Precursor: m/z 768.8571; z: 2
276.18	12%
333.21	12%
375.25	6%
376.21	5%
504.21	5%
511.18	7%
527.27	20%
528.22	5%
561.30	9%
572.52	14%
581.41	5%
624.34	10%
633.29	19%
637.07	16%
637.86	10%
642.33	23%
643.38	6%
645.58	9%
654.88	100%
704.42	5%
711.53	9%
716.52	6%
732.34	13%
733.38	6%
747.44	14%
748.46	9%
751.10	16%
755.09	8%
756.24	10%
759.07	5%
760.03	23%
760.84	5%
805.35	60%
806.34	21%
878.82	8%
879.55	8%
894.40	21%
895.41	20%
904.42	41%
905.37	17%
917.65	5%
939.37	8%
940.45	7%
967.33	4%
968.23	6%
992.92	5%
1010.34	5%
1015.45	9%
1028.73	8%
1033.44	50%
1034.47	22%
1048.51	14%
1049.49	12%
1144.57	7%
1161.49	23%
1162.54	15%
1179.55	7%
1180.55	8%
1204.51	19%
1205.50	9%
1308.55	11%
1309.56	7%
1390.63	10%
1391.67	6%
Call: DIFQEVYDGHWK - 99%
Mods: none | Molecular formula: C72H97N17O21 | Calculated monoisotopic mass: 1535.7045 Da | Error: -3.2 ppm | Bonds covered: 10 of 11 | From protein: Isocitrate dehydrogenase [NADP] (KP509_21G023100, A0A8T2SA62) | Location: 228-239 | Taxon: Ceratopteris richardii | Precursor neutral mass: 1535.700 Da
Identified fragments:
276.18	12% "none"
333.21	12% "y2"
375.25	6% "none"
376.21	5% "b3"
504.21	5% "b4"
511.18	7% "none"
527.27	20% "y4"
528.22	5% "y4 iso1"
561.30	9% "none"
572.52	14% "none"
581.41	5% "y9^2"
624.34	10% "y5-H2O"
633.29	19% "b5"
637.07	16% "none"
637.86	10% "none"
642.33	23% "y5"
643.38	6% "y5 iso1"
645.58	9% "none"
654.88	100% "y10^2"
704.42	5% "a6"
711.53	9% "y11^2"
716.52	6% "none"
732.34	13% "b6"
733.38	6% "b6 iso1"
747.44	14% "none"
748.46	9% "none"
751.10	16% "none"
755.09	8% "none"
756.24	10% "none"
759.07	5% "none"
760.03	23% "precursor-H2O^2"
760.84	5% "none"
805.35	60% "y6"
806.34	21% "y6 iso1"
878.82	8% "none"
879.55	8% "none"
894.40	21% "none"
895.41	20% "none"
904.42	41% "y7"
905.37	17% "y7 iso1"
917.65	5% "none"
939.37	8% "none"
940.45	7% "none"
967.33	4% "none"
968.23	6% "none"
992.92	5% "none"
1010.34	5% "b8"
1015.45	9% "y8-H2O"
1028.73	8% "none"
1033.44	50% "y8"
1034.47	22% "y8 iso1"
1048.51	14% "none"
1049.49	12% "none"
1144.57	7% "y9-NH3"
1161.49	23% "y9"
1162.54	15% "y9 iso1"
1179.55	7% "none"
1180.55	8% "none"
1204.51	19% "b10"
1205.50	9% "b10 iso1"
1308.55	11% "y10"
1309.56	7% "y10 iso1"
1390.63	10% "b11"
1391.67	6% "b11 iso1"

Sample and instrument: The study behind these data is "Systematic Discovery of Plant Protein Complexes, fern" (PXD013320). Sample from Ceratopteris richardii. The sample: run type: fraction series; material: frond extract; extract: native extract, size exclusion chromatography. Digestion was done with trypsin. MS instrument: Orbitrap Fusion. Expect fragment mass errors of up to 0.5 m/z.